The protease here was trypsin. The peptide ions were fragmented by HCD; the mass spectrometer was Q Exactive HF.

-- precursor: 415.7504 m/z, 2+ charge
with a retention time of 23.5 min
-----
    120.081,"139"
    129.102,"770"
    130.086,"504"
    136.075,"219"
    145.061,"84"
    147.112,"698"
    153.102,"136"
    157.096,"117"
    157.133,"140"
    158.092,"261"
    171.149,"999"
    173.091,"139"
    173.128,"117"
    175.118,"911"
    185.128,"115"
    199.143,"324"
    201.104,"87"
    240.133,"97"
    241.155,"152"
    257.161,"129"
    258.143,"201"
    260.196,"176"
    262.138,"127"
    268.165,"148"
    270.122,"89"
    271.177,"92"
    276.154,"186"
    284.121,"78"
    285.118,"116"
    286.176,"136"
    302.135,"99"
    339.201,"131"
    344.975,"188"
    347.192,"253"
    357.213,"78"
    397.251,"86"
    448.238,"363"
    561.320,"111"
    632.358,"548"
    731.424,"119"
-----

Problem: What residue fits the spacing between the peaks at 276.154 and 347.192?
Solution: The separation is 71.038, consistent with alanine (A) at residue mass 71.037.

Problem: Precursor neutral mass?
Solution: First m/z − 1.00728, then × 2: 829.486 Da.

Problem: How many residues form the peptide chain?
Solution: A total of 8 residues.

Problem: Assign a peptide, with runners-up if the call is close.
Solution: VVAITAEK [confident, 99%]

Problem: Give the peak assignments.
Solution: 129.102 (y(1)-H2O+) | 130.086 (y(1)-NH3+) | 147.112 (y(1)+) | 157.133 (internal-AI-CO) | 171.149 (a(2)+) | 173.091 (internal-TA) | 185.128 (internal-AI) | 199.143 (b(2)+) | 258.143 (y(2)-H2O+) | 268.165 (internal-AIT-H2O) | 276.154 (y(2)+) | 284.121 (internal-TAE-H2O) | 286.176 (internal-AIT) | 302.135 (internal-TAE) | 347.192 (y(3)+) | 357.213 (y(7)-H2O++) | 448.238 (y(4)+) | 561.320 (y(5)+) | 632.358 (y(6)+) | 731.424 (y(7)+)

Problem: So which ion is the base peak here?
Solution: At m/z 171.149: a(2)+, corresponding to the first 2 residues (VV), charge 1+, minus CO.

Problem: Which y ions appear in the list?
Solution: y1, y2, y3, y4, y5, y6 and y7.

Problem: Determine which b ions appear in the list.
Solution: b2.

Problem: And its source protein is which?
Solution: Serine/threonine-protein phosphatase CPPED1 (Cpped1, Q8BFS6), residues 279 to 286.